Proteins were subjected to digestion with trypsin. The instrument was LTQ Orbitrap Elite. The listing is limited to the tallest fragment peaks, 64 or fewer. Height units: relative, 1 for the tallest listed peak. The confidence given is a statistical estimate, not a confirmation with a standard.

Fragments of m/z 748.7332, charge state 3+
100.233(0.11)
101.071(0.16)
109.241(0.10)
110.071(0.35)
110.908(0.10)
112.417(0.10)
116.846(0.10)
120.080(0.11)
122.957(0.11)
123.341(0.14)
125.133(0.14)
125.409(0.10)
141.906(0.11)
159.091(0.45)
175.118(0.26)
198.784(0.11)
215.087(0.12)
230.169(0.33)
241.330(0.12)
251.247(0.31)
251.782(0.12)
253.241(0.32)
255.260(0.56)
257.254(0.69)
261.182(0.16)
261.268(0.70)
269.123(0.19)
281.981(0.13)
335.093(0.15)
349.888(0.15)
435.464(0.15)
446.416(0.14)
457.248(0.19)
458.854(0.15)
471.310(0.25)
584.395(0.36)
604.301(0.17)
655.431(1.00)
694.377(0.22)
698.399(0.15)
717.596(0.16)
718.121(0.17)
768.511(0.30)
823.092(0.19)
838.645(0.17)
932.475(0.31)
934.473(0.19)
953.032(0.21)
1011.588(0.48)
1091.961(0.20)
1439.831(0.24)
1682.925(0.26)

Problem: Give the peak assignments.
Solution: 655.431 [b4], 159.091 [immonium W], 584.395 [b3], 230.169 [intact tag], 932.475 [y8], 768.511 [b5], 175.118 [y1], 471.310 [b2], 457.248 [y4-H2O], 604.301 [y5], 101.071 [immonium Q]

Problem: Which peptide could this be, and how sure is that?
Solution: [+229.1629]-LQLALQDWDQSIETAQR (prob. 99%)

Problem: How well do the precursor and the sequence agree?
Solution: With a calculated m/z of 748.7322, the error comes to +1.3 ppm.